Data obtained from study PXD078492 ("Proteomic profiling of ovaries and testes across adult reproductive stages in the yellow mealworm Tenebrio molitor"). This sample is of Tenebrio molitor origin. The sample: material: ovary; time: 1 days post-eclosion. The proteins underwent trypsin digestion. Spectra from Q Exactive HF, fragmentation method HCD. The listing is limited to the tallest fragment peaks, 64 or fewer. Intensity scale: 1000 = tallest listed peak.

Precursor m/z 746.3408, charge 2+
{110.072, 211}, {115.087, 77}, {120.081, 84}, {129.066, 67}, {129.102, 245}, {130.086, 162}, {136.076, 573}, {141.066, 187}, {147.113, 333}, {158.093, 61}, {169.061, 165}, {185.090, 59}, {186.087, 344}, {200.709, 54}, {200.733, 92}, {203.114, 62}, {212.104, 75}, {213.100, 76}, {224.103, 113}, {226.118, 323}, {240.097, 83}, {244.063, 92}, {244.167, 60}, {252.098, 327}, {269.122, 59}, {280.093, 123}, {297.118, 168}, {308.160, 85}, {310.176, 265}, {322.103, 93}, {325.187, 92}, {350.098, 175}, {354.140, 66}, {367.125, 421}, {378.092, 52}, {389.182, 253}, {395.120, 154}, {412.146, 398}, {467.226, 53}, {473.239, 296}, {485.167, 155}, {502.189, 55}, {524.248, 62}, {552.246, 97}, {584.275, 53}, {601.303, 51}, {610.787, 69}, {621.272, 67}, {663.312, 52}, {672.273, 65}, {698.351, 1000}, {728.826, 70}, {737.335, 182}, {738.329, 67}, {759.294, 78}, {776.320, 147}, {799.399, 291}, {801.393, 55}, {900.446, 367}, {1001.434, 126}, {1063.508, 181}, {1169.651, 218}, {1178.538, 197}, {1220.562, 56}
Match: [+57.0215]-QQDYTTPQYYK (medium)
Observed mass: 1490.667 Da
Assignments:
{110.072, 211} = ?, {115.087, 77} = ?, {120.081, 84} = ?, {129.066, 67} = ?, {129.102, 245} = y1-H2O, {130.086, 162} = y1-NH3, {136.076, 573} = imm. Y, {141.066, 187} = ?, {147.113, 333} = y1, {158.093, 61} = a1, {169.061, 165} = ?, {185.090, 59} = ?, {186.087, 344} = b1, {200.709, 54} = ?, {200.733, 92} = ?, {203.114, 62} = ?, {212.104, 75} = ?, {213.100, 76} = ?, {224.103, 113} = ?, {226.118, 323} = internal PQ, {240.097, 83} = ?, {244.063, 92} = ?, {244.167, 60} = ?, {252.098, 327} = ?, {269.122, 59} = ?, {280.093, 123} = ?, {297.118, 168} = b2-NH3, {308.160, 85} = ?, {310.176, 265} = y2, {322.103, 93} = ?, {325.187, 92} = ?, {350.098, 175} = ?, {354.140, 66} = ?, {367.125, 421} = ?, {378.092, 52} = ?, {389.182, 253} = internal PQY, {395.120, 154} = ?, {412.146, 398} = b3-NH3, {467.226, 53} = ?, {473.239, 296} = y3, {485.167, 155} = ?, {502.189, 55} = ?, {524.248, 62} = ?, {552.246, 97} = internal PQYY, {584.275, 53} = y4-NH3, {601.303, 51} = y4, {610.787, 69} = ?, {621.272, 67} = ?, {663.312, 52} = ?, {672.273, 65} = ?, {698.351, 1000} = y5, {728.826, 70} = ?, {737.335, 182} = prec-H2O++, {738.329, 67} = ?, {759.294, 78} = ?, {776.320, 147} = b6-H2O, {799.399, 291} = y6, {801.393, 55} = ?, {900.446, 367} = y7, {1001.434, 126} = b8-H2O, {1063.508, 181} = y8, {1169.651, 218} = ?, {1178.538, 197} = y9, {1220.562, 56} = ?